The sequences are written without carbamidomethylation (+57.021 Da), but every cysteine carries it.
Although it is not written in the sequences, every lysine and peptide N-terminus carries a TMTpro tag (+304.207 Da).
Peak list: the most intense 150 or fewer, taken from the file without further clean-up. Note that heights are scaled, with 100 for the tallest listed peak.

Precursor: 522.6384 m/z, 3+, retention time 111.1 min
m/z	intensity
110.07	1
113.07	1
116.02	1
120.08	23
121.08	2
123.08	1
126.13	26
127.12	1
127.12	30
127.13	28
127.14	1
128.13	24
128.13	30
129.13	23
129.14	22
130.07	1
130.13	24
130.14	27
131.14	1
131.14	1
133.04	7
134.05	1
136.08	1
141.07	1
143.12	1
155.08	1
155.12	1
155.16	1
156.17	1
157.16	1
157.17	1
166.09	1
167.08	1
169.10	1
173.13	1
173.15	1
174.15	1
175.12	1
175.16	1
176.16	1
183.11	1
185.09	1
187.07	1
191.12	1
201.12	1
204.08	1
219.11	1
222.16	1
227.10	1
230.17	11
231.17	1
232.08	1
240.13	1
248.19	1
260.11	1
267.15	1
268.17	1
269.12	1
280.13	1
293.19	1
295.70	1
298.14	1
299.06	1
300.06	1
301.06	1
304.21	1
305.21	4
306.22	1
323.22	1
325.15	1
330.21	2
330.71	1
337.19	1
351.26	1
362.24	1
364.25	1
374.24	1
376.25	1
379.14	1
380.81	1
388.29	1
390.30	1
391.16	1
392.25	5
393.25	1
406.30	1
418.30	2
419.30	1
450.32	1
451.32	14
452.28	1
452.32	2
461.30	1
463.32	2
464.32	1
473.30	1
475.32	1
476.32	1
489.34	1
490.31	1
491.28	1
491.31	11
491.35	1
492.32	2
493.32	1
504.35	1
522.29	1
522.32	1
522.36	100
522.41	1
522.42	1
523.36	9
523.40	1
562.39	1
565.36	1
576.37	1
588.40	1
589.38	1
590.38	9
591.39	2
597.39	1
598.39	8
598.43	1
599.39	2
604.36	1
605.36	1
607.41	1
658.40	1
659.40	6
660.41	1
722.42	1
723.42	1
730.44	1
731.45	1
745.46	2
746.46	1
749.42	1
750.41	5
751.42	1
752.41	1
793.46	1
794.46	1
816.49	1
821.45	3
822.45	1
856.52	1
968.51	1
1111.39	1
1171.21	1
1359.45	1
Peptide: SVVCAFFK
Posterior probability: 99%
PTMs: only the fixed ones
Calculated mass: 1564.8933 Da
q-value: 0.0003
From protein: Zinc finger CCCH domain-containing protein 15 (ZC3H15, Q8WU90)
Residues: 102-109
Species: Homo sapiens
Neutral mass: 1564.893 Da
Residues whose order the peaks leave open: none
Ion assignments: 120.08 immonium F; 121.08 immonium F M+1; 126.13 tag reporter; 127.12 tag reporter; 127.12 tag reporter; 127.13 tag reporter; 127.14 tag reporter; 128.13 tag reporter; 128.13 tag reporter; 129.13 tag reporter; 129.14 tag reporter; 130.13 tag reporter; 130.14 tag reporter; 131.14 tag reporter; 131.14 tag reporter; 133.04 immonium C(cam); 134.05 immonium C(cam) M+1; 191.12 internal-AF-28; 204.08 internal-CA-28; 219.11 internal-AF; 232.08 internal-CA; 260.11 internal-VC; 305.21 intact tag; 306.22 intact tag M+1; 364.25 a1; 379.14 internal-CAF; 392.25 b1; 393.25 b1 M+1; 451.32 y1; 452.32 y1 M+1; 463.32 a2; 464.32 a2 M+1; 473.30 b2-18; 491.31 b2; 492.32 b2 M+1; 493.32 b2 M+2; 562.39 a3; 590.38 b3; 591.39 b3 M+1; 598.39 y2; 599.39 y2 M+1; 722.42 a4; 723.42 a4 M+1; 745.46 y3; 746.46 y3 M+1; 750.41 b4; 751.42 b4 M+1; 793.46 a5; 794.46 a5 M+1; 816.49 y4; 821.45 b5; 822.45 b5 M+1; 968.51 b6

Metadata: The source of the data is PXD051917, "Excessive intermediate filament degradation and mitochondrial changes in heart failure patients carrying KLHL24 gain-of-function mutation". Source organism: Homo sapiens. Cleavage enzyme: trypsin. Recorded with HCD fragmentation (instrument: Orbitrap Exploris 480).